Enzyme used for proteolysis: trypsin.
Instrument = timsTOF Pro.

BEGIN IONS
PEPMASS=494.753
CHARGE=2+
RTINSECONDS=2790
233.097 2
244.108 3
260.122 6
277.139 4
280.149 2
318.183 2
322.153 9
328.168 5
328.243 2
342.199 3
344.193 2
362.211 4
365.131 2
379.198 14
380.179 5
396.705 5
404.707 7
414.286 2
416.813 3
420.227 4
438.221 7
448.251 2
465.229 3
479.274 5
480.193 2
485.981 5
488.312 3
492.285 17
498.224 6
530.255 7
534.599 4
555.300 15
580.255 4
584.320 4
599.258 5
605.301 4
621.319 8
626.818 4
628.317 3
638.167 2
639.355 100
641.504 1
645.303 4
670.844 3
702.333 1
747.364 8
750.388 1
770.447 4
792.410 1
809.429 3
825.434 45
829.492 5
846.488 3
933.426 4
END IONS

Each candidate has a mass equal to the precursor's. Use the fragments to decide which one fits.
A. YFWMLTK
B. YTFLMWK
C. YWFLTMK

Option C, YWFLTMK.

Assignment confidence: 0.95
Marked peaks:
233.097: internal TM
322.153: a(2)
379.198: y(3)
404.707: y(6)-NH3(2+)
492.285: y(4)
639.355: y(5)
825.434: y(6)